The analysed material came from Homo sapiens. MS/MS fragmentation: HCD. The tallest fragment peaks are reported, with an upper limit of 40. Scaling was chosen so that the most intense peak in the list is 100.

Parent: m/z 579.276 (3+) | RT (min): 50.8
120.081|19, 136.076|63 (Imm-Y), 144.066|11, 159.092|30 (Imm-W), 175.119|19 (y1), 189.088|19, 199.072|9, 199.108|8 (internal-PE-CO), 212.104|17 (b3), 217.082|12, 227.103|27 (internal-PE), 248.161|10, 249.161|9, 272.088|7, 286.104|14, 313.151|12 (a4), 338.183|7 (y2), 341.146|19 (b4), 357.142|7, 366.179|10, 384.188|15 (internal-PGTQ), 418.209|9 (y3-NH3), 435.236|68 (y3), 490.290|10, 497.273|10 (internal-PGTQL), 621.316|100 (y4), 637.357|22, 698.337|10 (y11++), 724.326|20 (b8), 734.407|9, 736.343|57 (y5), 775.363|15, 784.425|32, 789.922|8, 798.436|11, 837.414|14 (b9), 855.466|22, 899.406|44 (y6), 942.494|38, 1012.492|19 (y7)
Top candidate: GGPEPGTQLYDWPYR, confident, 99%
Mods: none
Chemical formula: C80H110N20O24
Share of listed intensity explained: 66%
Species: Homo sapiens
Measured neutral mass: 1734.806 Da
Stretches of unproven order: G1-P3, P5-Q8
Another precursor seems to contribute: DTSAFFLETK, 2+, precursor 579.79. Ions: 217.082 = b2; 248.161 = y2; 490.290 = y4; 637.357 = y5; 784.425 = y6; 855.466 = y7; 942.494 = y8